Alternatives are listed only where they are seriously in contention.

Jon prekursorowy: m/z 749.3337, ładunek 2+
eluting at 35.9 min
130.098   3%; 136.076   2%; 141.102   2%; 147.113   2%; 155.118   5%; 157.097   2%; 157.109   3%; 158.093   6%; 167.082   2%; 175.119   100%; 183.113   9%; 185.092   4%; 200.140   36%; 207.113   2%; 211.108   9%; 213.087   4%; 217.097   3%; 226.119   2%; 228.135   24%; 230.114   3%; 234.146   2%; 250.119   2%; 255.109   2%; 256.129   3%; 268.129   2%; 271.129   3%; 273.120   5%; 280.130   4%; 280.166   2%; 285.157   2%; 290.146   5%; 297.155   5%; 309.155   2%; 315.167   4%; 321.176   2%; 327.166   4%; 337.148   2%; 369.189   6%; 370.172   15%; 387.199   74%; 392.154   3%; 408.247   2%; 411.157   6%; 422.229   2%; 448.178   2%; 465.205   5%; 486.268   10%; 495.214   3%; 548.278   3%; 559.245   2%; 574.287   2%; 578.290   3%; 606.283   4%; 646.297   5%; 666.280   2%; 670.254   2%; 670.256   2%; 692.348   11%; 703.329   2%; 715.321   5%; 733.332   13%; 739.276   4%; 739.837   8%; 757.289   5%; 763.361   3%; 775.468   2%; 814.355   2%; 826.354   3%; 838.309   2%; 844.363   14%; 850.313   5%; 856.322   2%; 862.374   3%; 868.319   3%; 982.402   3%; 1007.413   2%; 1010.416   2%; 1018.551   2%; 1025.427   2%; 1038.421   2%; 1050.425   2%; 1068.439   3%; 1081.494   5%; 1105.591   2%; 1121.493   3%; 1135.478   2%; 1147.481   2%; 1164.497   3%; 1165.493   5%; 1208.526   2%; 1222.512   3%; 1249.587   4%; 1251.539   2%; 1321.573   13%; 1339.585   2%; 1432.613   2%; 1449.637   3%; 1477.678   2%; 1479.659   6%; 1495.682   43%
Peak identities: 175.119 y1 +R, 290.146 y2 +D, 387.199 y3 +P, 486.268 y4 +V, 646.297 y5 +C(+57.02), 733.332 y6 +S, 228.135 b2 +NL, 315.167 b3 +S, 1208.526 b11, 157.109 y1-H2O, 158.093 y1-NH3, 273.120 y2-NH3, 369.189 y3-H2O, 370.172 y3-NH3, 715.321 y6-H2O, 868.319 y7-H2O, 1068.439 y9-H2O, 1165.493 y10-H2O, 211.108 b2-NH3, 297.155 b3-H2O, 200.140 a2, 157.097 int SP-CO, 167.082 int SP-H2O, 185.092 int SP, 213.087 int PD
Leading candidate: NLSPSLESC(+57.02)VPDR with an aluminium ion in place of three protons (+23.958 Da) (unlocalised) - very likely
Protein match: Prothrombin (F2, F7BFJ1)
Protein positions: 205-217
Organism: Equus caballus

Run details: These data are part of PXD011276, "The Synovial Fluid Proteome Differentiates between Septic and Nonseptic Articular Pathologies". Taxonomy: Equus caballus. Recorded for this sample: material: synovial fluid; health: osteoarthritis; extract: ProteoMiner low-abundance protein enrichment, on-bead tryptic digest. Digested with trypsin. The experiment used Q Exactive as its mass spectrometer.